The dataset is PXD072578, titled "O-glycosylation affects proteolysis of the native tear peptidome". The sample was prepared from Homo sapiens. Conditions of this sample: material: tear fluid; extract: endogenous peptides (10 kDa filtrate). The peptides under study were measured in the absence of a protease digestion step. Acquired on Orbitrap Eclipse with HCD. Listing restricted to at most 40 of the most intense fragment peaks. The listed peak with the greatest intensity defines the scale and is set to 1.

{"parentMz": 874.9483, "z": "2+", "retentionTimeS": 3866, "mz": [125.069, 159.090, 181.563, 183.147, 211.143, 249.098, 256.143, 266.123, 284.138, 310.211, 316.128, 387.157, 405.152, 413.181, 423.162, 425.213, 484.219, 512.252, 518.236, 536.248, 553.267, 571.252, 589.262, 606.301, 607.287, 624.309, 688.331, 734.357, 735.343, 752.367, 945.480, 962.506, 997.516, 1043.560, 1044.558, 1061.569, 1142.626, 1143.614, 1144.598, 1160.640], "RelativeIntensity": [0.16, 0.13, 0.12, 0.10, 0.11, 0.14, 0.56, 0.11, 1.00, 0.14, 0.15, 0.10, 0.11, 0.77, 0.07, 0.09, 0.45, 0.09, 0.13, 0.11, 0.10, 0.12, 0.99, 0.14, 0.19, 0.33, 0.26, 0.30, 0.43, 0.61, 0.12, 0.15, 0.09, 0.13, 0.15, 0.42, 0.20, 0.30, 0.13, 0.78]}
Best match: QHSSLAQPLVVPWEAS (prob. 0.99)
Modifications: none; Matched intensity: 93%; Protein match: Zinc-alpha-2-glycoprotein (AZGP1, P25311); Species: Homo sapiens
Peak annotations: 589.262 (y5) | 688.331 (y6) | 997.516 (y9) | 266.123 (b2) | 553.267 (b5) | 624.309 (b6) | 752.367 (b7) | 425.213 (b8++) | 962.506 (b9) | 1061.569 (b10) | 1160.640 (b11) | 571.252 (y5-H2O) | 249.098 (b2-NH3) | 423.162 (b4-NH3) | 536.248 (b5-NH3) | 606.301 (b6-H2O) | 607.287 (b6-NH3) | 734.357 (b7-H2O) | 735.343 (b7-NH3) | 945.480 (b9-NH3) | 1043.560 (b10-H2O) | 1044.558 (b10-NH3) | 1142.626 (b11-H2O) | 1143.614 (b11-NH3) | 183.147 (PL-CO internal) | 211.143 (PL internal) | 256.143 (PW-CO internal) | 284.138 (PW internal) | 310.211 (PLV internal) | 316.128 (WE internal) | 413.181 (PWE internal) | 484.219 (PWEA internal) | 512.252 (VPWE internal) | 159.090 (immonium W)